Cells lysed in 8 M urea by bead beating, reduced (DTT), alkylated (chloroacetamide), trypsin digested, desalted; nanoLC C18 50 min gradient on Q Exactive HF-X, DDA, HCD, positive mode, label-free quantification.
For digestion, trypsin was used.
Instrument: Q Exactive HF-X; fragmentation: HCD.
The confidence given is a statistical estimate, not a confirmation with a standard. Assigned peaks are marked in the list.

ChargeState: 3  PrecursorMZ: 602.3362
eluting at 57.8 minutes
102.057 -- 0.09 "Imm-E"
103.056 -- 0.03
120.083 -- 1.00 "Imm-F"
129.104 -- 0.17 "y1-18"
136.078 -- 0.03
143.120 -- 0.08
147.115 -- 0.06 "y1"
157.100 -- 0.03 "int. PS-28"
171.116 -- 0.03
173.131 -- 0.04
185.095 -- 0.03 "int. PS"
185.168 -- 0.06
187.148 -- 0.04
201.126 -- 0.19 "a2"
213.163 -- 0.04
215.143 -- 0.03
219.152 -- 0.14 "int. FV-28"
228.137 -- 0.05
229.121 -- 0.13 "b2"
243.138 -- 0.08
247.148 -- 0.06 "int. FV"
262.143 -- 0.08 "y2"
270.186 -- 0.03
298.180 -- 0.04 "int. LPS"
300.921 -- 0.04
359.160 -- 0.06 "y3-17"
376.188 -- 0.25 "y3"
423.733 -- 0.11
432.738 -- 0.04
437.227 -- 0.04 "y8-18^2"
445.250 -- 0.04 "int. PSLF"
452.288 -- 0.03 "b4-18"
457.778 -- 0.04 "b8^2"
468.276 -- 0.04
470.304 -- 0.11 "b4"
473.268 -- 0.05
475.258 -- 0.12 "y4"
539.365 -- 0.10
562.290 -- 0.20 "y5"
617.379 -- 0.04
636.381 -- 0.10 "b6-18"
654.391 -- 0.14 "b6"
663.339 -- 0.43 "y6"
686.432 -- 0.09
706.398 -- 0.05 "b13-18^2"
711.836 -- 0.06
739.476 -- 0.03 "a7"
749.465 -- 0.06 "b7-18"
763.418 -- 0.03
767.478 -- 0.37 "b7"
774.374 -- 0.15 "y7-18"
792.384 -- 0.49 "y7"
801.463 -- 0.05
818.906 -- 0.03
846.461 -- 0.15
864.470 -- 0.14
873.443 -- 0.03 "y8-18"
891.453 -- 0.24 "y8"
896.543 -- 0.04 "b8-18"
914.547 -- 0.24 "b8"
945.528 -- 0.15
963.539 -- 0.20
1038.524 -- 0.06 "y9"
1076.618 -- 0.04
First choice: DLKLPSLFVETSVNDK
Confidence: 0.99
Calculated mass: 1803.9618 Da; Error: +13.8 ppm; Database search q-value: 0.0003; Protein match: Metal ABC transporter substrate-binding protein (BTBSAS_40079, A0A1D2LM45); Organism: Brochothrix thermosphacta; Stretches of unproven order: D1-L2, K3-L4, P5-S6